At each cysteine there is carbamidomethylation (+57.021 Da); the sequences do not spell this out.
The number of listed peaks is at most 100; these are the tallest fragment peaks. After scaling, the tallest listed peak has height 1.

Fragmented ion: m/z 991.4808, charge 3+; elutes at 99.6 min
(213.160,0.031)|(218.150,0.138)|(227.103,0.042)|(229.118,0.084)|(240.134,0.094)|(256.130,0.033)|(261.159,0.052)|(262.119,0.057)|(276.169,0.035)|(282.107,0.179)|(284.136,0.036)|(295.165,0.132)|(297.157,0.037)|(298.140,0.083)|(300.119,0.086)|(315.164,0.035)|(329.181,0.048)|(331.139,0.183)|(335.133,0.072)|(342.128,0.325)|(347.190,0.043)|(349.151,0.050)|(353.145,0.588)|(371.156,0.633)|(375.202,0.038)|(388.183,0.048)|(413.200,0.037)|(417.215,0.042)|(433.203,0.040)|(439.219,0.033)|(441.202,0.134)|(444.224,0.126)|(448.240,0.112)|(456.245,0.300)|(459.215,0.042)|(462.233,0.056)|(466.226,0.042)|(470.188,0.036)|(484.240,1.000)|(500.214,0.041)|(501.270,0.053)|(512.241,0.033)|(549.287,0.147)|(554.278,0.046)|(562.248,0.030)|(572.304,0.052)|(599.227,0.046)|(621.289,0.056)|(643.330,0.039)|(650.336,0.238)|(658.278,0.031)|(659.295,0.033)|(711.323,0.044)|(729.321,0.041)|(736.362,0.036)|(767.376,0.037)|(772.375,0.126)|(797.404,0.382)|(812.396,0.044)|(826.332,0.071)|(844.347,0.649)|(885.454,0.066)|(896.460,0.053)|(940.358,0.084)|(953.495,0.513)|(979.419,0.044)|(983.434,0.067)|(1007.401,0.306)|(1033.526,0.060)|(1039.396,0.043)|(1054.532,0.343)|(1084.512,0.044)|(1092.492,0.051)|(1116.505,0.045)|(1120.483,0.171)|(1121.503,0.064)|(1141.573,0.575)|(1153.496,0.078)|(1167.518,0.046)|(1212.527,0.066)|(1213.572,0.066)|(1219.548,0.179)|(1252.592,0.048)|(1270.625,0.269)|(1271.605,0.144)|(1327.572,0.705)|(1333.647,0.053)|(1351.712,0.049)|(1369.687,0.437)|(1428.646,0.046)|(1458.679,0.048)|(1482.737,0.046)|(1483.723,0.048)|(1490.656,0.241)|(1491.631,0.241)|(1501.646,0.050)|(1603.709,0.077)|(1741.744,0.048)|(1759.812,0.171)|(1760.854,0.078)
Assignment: DPSAIPWSETGADYIVESTGVFTTTEKA (probable, 90%)
Modifications: none; Monoisotopic mass: 2971.3975 Da; Matched intensity: 57%; Bonds covered: 20 of 27; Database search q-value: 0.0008; Taxon: Sordaria macrospora
Explained peaks:
484.240 b5
1327.572 b13
371.156 b4
353.145 b4-H2O
1141.573 y11
953.495 y9
1369.687 y13
797.404 y7
1054.532 y10
456.245 a5
1270.625 y12
1490.656 b14
650.336 y6
282.107 b3-H2O
549.287 y5
218.150 y2
448.240 y4
300.119 b3
229.118 internal VE
1760.854 y16
1603.709 b15
983.434 b9
896.460 y8
1252.592 y12-H2O
329.181 y3-H2O
347.190 y3
466.226 b5-H2O
500.214 internal PWSE
767.376 b7
256.130 internal PSA
658.278 internal PWSETG
213.160 internal IV

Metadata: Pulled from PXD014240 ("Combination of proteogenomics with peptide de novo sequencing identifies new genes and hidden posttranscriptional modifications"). The biological material was derived from Sordaria macrospora. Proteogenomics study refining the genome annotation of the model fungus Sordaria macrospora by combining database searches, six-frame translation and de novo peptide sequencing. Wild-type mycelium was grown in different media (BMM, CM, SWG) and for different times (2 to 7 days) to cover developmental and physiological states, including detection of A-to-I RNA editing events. The sample: strain: R19027 (wild type); genotype: wild type; genome: PRJNA391581; material: mycelium; time: 7 days; medium: BMM liquid medium; method: trypsin digestion, pH 8. Peptides were generated by digestion with trypsin.